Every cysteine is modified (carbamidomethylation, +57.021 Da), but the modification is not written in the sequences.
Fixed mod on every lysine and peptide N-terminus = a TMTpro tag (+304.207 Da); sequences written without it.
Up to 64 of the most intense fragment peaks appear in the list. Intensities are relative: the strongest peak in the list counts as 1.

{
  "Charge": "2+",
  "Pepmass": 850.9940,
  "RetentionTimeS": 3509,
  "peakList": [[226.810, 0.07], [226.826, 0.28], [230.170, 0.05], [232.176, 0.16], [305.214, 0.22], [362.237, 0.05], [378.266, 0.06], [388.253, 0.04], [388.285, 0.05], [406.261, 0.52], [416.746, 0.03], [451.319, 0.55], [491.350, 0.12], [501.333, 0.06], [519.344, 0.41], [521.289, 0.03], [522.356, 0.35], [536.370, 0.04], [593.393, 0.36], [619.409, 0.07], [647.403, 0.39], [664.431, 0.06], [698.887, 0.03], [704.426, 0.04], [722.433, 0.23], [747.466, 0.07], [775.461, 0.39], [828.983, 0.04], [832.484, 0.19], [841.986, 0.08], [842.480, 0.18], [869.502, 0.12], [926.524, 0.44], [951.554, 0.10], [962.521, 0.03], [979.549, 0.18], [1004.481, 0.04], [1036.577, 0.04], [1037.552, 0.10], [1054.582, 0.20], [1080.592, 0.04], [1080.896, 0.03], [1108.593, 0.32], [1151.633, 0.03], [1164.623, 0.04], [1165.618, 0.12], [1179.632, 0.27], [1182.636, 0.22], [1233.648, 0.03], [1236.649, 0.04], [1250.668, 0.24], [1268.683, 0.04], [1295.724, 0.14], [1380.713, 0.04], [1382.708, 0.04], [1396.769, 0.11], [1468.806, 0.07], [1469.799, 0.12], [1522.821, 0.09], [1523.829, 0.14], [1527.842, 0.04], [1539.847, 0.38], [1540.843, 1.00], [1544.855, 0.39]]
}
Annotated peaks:
mz,ion
451.319,y1
522.356,y2
593.393,y3
722.433,y4
869.502,y5
926.524,y6
1054.582,y7
1182.636,y8
1295.724,y9
406.261,b1
519.344,b2
647.403,b3
775.461,b4
832.484,b5
979.549,b6
1108.593,b7
1179.632,b8
1250.668,b9
704.426,y4-H2O
1036.577,y7-H2O
1037.552,y7-NH3
1164.623,y8-H2O
1165.618,y8-NH3
501.333,b2-H2O
962.521,b6-NH3
1233.648,b9-NH3
378.266,a1
491.350,a2
619.409,a3
747.466,a4
951.554,a6
1080.592,a7
1151.633,a8
841.986,precursor-H2O++
842.480,precursor-NH3++
305.214,cleaved tag
Suggested sequence: TIQQGFEAAK [almost certain, 99%]
Calculated mass: 1699.9754 Da; Error: -1.2 ppm; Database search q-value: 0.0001; Measured neutral mass: 1699.973 Da

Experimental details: Peptides were produced with trypsin as the protease. Spectra were acquired on Orbitrap Fusion Lumos.